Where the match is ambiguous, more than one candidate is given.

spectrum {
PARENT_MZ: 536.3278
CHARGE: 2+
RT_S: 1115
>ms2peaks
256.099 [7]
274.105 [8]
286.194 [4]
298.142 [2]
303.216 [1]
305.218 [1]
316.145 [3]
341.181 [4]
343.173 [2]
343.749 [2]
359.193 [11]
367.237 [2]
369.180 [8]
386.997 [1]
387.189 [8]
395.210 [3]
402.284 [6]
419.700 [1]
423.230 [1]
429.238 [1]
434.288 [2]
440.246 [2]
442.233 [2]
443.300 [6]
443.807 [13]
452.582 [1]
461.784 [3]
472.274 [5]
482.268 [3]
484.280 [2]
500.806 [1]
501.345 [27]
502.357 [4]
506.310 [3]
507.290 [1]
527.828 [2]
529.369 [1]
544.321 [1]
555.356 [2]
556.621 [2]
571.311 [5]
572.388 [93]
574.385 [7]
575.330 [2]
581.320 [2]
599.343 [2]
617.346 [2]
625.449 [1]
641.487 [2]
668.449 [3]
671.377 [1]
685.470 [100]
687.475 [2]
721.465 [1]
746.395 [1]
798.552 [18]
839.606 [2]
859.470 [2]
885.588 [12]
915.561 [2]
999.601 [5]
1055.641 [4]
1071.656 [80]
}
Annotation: 303.216 y_2, 402.284 y_3, 501.345 y_4, 572.388 y_5, 685.470 y_6, 798.552 y_7, 885.588 y_8, 443.300 y_8++, 500.806 y_9++, 274.105 b_3, 387.189 b_4, 571.311 b_6, 555.356 y_5-NH3, 668.449 y_6-NH3, 434.288 y_8-H2O++, 369.180 b_4-H2O, 482.268 b_5-H2O, 359.193 a_4, 1071.656 precursor, 429.238 internal DSLL
Top candidate: ADSLLAVVKR - almost certain
Formula: C47H86N14O14 | Error: -3.5 ppm | Intensity explained: 78% | Bonds covered: 8 of 9 | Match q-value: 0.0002 | Measured neutral mass: 1070.641 Da | Order taken from the database: K9-R10

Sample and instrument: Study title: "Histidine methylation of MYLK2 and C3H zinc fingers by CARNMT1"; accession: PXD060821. Species listed for the study: Caenorhabditis elegans and Homo sapiens. The study characterises CARNMT1 as a protein histidine methyltransferase and identifies its cellular substrates. Extracts, subcellular fractions and GFP-Trap purified RNF113A-GFP from wild-type and CARNMT1 knockout HEK293-derived Flp-In T-REx cells were analysed by protein mass spectrometry to find histidine methylation present in wild type but missing in knockout cells. Acetone-precipitated or gel-excised proteins, reduced/alkylated, trypsin or Lys-C digested, ZipTip C18 cleanup; nanoElute C18 Aurora column, 30 min gradient, timsTOF Pro DDA top 10. The sample: strain: Flp-In T-REx 293 (HEK293-derived). The proteins were cleaved with trypsin. MS/MS acquired on timsTOF Pro.